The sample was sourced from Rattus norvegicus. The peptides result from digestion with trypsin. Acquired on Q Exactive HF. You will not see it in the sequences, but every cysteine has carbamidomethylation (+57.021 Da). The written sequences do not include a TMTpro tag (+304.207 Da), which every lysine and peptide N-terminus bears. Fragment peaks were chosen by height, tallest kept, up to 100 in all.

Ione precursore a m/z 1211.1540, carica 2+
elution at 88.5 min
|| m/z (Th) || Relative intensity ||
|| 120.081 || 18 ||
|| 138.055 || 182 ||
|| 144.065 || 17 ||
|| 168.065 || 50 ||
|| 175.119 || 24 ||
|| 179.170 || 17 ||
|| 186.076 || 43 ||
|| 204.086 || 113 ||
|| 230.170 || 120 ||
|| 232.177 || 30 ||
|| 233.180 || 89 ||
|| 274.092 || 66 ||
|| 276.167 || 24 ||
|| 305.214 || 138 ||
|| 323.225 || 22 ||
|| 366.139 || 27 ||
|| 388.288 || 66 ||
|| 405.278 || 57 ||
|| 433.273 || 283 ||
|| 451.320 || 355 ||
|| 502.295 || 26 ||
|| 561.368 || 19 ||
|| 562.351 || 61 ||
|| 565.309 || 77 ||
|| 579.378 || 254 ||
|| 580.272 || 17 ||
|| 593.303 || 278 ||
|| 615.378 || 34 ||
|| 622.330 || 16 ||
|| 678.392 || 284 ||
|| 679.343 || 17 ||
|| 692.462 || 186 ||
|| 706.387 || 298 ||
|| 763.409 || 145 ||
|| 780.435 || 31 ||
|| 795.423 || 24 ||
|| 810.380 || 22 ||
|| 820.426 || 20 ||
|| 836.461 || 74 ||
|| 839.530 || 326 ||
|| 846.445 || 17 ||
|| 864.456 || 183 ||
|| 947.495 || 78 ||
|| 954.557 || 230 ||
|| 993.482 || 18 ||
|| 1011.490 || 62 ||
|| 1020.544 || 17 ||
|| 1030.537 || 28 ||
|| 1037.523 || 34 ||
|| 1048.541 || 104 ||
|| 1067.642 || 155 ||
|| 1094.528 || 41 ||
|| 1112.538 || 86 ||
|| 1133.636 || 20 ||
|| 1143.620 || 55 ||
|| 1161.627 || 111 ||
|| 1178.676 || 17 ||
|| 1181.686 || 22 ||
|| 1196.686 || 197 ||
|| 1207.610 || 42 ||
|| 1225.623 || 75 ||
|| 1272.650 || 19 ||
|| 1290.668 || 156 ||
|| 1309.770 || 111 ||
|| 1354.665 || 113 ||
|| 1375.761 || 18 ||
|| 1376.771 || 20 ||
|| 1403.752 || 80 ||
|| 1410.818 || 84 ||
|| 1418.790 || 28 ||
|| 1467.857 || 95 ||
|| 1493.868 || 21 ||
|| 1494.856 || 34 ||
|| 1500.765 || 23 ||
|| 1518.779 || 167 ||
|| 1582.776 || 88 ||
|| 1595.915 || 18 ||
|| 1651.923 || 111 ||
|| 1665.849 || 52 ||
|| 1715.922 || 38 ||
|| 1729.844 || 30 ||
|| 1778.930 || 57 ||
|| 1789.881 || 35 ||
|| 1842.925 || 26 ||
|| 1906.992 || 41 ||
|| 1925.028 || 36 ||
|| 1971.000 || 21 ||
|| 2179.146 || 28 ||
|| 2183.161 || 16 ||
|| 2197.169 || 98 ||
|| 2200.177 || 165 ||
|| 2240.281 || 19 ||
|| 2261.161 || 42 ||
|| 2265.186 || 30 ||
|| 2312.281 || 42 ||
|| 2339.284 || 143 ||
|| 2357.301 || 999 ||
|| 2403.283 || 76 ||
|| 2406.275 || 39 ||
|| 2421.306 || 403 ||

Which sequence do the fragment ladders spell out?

Precursor: m/z 1211.1540; charge: 2+; neutral mass: 2420.293 Da.

y ladder as read from the C-terminus, with water plus a proton (19.018) as the base:
y1 451.320: +432.302 = K(+304.21)
y2 579.378: +128.058 = Q
y3 692.462: +113.084 = L/I
y4 839.530: +147.068 = F
y5 954.557: +115.027 = D
y6 1067.642: +113.085 = L/I
y7 1196.686: +129.044 = E
y8 1309.770: +113.084 = L/I
y9 1410.818: +101.048 = T
y(n) 1715.922: +305.104 = an unresolved gap
Last y ion to MH+: 705.38 = an unresolved gap

b ions in order from the N-terminus, measured from a proton (1.007):
b1 433.273: +432.266 = Q with the terminal +304.21
b2 593.303: +160.030 = C(+57.02)
b3 706.387: +113.084 = L/I
b4 763.409: +57.022 = G
b5 864.456: +101.047 = T
b6 1011.490: +147.034 = M(+15.99)
b7 1112.538: +101.048 = T
b8 1225.623: +113.085 = L/I
b9 1354.665: +129.042 = E
b11 1582.776: +228.111 = a mass that would fit D + L/I, or E + V, or M + P
b12 1729.844: +147.068 = F
b13 1842.925: +113.081 = L/I
b14 1971.000: +128.075 = Q
From the end of the b ladder to the whole peptide (MH+, less water): 432.29 = K(+304.21)

Peptide: QCIGTM[+15.9949]TIEIDFLQK | calculated mass: 2420.294 Da. The steps do not tell L from I, so the letters chosen there are not shown by the ladders.

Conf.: 99%
Fragment matches:
120.08  immonium F
305.21  whole tag
405.28  a1
433.27  b1
451.32  y1
561.37  y2-H2O
562.35  y2-NH3
565.31  a2
579.38  y2
593.30  b2
678.39  a3
692.46  y3
706.39  b3
763.41  b4
836.46  a5
839.53  y4
846.45  b5-H2O
864.46  b5
947.50  b6-CH4SO
954.56  y5
993.48  b6-H2O
1011.49  b6
1048.54  b7-CH4SO
1067.64  y6
1094.53  b7-H2O
1112.54  b7
1161.63  b8-CH4SO
1178.68  y7-H2O
1196.69  y7
1207.61  b8-H2O
1225.62  b8
1290.67  b9-CH4SO
1309.77  y8
1354.67  b9
1403.75  b10-CH4SO
1410.82  y9
1518.78  b11-CH4SO
1582.78  b11
1651.92  y12-CH4SO
1665.85  b12-CH4SO
1715.92  y12
1729.84  b12
1778.93  b13-CH4SO
1842.93  b13
1906.99  b14-CH4SO
1925.03  y14-CH4SO
1971.00  b14
2421.31  precursor